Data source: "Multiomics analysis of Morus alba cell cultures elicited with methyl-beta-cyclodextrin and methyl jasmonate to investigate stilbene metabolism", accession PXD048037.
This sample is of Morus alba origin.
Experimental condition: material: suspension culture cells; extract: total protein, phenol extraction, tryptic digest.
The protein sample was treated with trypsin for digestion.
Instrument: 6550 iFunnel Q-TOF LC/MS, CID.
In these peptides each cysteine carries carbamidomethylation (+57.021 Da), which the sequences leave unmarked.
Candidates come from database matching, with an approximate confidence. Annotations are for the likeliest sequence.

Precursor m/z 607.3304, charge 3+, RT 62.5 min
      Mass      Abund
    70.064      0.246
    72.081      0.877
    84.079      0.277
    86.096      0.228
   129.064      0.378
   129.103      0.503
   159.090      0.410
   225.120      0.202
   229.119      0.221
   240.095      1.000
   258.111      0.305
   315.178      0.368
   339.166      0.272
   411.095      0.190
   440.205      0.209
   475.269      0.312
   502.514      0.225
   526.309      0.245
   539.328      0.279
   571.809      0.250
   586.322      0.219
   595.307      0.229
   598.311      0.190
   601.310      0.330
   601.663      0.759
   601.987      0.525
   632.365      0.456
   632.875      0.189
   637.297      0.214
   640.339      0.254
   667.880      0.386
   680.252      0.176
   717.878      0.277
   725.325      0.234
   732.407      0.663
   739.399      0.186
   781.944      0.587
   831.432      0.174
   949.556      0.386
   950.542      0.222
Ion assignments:
240.095 → b2-H2O+
72.081 → immonium V
601.663 → precursor-NH3+++
732.407 → y13++
781.944 → y14++
129.103 → y1-H2O+
632.365 → y11++
159.090 → immonium W
949.556 → y9+
667.880 → y12++
475.269 → y9++
258.111 → b2+
539.328 → y10++
339.166 → b3-H2O+
640.339 → y6+
70.064 → immonium P
725.325 → b6-H2O+
86.096 → immonium L/I
229.119 → internal-VE
739.399 → y7+
Plausible peptides:
#1 EQVEAWKPIVDAVHAK [99%]
Mods: none | Molecular formula: C83H130N22O24 | Cleavages seen: 8 of 15 | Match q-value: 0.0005 | Neutral mass: 1818.969 Da